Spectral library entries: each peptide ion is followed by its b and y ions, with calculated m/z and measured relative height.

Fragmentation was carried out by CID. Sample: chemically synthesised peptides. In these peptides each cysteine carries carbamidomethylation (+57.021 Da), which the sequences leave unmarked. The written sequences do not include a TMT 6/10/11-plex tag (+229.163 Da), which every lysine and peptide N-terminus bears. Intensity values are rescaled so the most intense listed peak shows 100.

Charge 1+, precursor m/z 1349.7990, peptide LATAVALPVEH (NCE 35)
414.291(3.0) b2
481.241(3.0) y4
515.339(10.0) b3
586.376(22.0) b4
665.362(2.0) y6
685.445(41.0) b5
756.482(84.0) b6
764.430(1.0) y7
835.467(1.0) y8
869.566(100.0) b7
936.515(1.0) y9
966.619(2.0) b8
1007.552(2.0) y10
1065.687(8.0) b9
1194.729(22.0) b10

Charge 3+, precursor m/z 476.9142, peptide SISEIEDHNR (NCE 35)
175.119(3.0) y1
213.614(16.0) y3++
271.128(14.0) y4++
289.162(15.0) y2
317.202(3.0) b1
335.649(10.0) y5++
392.191(45.0) y6++
426.221(28.0) y3
430.286(13.0) b2
456.712(5.0) y7++
500.228(3.0) y8++
517.318(11.0) b3
541.248(44.0) y4
556.770(6.0) y9++
570.790(6.0) b8++
627.812(5.0) b9++
646.361(100.0) b4
670.290(56.0) y5
759.445(22.0) b5
783.374(8.0) y6
888.488(7.0) b6
1003.515(10.0) b7

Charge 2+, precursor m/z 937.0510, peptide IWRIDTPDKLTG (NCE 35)
343.254(2.0) b1
529.334(2.0) b2
556.327(4.0) b7++
613.840(4.0) b8++
647.429(67.0) y4
672.888(2.0) y10++
685.435(6.0) b3
762.456(4.0) y5
765.927(5.0) y11++
792.469(17.0) b9++
798.519(3.0) b4
849.011(27.0) b10++
859.509(26.0) y6
899.535(18.0) b11++
913.546(100.0) b5
960.556(66.0) y7
1014.593(6.0) b6
1075.583(5.0) y8
1188.667(4.0) y9
1226.673(66.0) b8
1344.768(1.0) y10
1530.848(2.0) y11